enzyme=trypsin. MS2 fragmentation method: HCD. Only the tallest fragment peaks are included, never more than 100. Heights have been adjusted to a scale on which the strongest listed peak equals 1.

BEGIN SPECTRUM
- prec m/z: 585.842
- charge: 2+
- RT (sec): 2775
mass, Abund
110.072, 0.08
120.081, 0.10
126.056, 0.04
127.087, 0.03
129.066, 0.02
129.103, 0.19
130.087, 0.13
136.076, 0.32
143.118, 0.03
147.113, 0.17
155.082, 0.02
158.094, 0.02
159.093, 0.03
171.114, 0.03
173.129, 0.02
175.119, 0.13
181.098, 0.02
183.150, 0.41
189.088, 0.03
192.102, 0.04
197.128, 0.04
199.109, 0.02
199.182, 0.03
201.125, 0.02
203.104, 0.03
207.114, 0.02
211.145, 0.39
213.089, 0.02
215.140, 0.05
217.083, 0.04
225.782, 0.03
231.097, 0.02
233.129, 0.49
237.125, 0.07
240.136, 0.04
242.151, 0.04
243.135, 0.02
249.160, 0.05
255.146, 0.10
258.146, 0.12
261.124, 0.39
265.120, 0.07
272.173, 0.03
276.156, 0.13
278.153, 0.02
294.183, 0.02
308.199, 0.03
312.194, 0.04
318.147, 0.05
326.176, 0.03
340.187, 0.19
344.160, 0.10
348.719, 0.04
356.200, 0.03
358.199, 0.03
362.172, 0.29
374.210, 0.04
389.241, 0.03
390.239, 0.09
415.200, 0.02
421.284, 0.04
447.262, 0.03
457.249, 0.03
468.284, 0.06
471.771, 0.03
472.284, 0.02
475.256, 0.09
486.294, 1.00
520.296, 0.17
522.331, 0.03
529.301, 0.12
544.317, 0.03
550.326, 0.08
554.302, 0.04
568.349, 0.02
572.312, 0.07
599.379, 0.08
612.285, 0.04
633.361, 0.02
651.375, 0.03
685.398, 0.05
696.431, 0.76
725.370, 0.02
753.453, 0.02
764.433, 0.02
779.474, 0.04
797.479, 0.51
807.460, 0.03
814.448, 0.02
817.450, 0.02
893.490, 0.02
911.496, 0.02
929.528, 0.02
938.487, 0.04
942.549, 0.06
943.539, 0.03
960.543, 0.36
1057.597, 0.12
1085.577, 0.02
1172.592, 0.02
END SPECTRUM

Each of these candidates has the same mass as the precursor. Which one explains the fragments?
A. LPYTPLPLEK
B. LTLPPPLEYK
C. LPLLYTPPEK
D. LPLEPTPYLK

Candidate A, LPYTPLPLEK.

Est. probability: 0.99
Peak annotations:
147.11 → y1
276.16 → y2
389.24 → y3
486.29 → y4
599.38 → y5
696.43 → y6
348.72 → y6^2
797.48 → y7
960.54 → y8
1057.60 → y9
529.30 → y9^2
211.15 → b2
374.21 → b3
475.26 → b4
572.31 → b5
685.40 → b6
129.10 → y1-18
130.09 → y1-17
258.15 → y2-18
468.28 → y4-18
779.47 → y7-18
390.24 → y7-18^2
471.77 → y8-18^2
520.30 → y9-18^2
356.20 → b3-18
457.25 → b4-18
554.30 → b5-18
764.43 → b7-18
183.15 → a2
447.26 → a4
544.32 → a5
171.11 → TP-28 internal
181.10 → TP-18 internal
199.11 → TP internal
215.14 → LE-28 internal
233.13 → PY-28 internal
237.13 → YT-28 internal
243.14 → LE internal
261.12 → PY internal
265.12 → YT internal
294.18 → TPL-18 internal
308.20 → PLP internal
312.19 → TPL internal
340.19 → PLE internal
344.16 → PYT-18 internal
362.17 → PYT internal
421.28 → PLPL internal
550.33 → PLPLE internal
136.08 → imm. Y